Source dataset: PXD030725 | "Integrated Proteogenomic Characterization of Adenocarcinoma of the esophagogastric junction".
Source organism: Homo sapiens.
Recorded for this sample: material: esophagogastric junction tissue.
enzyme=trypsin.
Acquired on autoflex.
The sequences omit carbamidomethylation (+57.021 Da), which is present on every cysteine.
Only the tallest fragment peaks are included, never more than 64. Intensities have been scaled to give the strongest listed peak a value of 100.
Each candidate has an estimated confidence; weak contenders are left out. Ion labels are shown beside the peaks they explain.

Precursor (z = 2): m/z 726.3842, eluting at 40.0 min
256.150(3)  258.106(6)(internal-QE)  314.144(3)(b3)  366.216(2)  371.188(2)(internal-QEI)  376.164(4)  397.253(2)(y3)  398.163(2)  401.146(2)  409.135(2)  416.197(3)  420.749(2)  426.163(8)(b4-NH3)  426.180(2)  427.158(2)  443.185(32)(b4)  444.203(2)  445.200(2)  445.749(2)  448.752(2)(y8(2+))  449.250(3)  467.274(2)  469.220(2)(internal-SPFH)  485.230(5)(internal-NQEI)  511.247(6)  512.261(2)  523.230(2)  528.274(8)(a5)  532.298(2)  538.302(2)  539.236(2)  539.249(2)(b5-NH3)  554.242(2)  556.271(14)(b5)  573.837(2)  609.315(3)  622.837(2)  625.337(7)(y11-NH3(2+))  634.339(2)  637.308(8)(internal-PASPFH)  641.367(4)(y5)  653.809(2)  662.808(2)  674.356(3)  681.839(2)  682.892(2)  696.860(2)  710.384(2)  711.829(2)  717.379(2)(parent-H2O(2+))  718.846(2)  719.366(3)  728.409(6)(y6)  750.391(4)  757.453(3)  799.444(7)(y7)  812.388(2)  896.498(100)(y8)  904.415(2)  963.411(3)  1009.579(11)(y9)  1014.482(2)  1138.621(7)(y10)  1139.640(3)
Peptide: ANQEIPASPFHIK [99%]
Elemental formula: C66H102N18O19 | Calculated monoisotopic mass: 1450.7569 Da | Share of listed intensity explained: 70% | Bonds covered: 7 of 12 | Species: Homo sapiens | Precursor neutral mass: 1450.754 Da | Cleavage: one end was not made by the enzyme | Stretches of unproven order: A1-Q3, P9-F10, H11-K13